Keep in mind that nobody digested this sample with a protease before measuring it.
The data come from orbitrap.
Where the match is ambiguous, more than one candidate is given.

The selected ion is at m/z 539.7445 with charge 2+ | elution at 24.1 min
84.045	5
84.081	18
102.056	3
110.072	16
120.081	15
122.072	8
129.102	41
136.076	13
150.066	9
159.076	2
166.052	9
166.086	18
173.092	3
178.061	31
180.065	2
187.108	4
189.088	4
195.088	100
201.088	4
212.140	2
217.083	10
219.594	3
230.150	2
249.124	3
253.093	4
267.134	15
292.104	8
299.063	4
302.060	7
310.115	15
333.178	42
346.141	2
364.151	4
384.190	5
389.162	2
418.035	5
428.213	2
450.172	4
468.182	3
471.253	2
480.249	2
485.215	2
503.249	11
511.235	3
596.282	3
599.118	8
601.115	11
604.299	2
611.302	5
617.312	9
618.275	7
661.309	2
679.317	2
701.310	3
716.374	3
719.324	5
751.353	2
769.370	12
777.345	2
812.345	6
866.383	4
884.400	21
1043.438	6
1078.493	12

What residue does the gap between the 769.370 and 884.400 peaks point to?
It works out to 115.030, which fits aspartate (D) (residue mass 115.027).

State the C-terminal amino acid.
It is phenylalanine (F).

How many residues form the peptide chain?
10 residues long.

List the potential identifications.
GHDGTKTDTF
Confidence: near certain, 99%

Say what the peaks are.
84.081 (imm(K-NH3)); 110.072 (imm(H)); 120.081 (imm(F)); 159.076 (internal GT); 166.086 (y1); 189.088 (internal TD-CO); 195.088 (b2); 212.140 (internal TK-H2O); 217.083 (internal TD); 230.150 (internal TK); 249.124 (y2-H2O); 253.093 (internal HD); 267.134 (y2); 292.104 (b3-H2O); 310.115 (b3); 364.151 (y3-H2O); 450.172 (b5-H2O); 468.182 (b5); 511.235 (y9^2); 596.282 (b6); 611.302 (y5); 679.317 (b7-H2O); 751.353 (y7-H2O); 769.370 (y7); 812.345 (b8); 866.383 (y8-H2O); 884.400 (y8)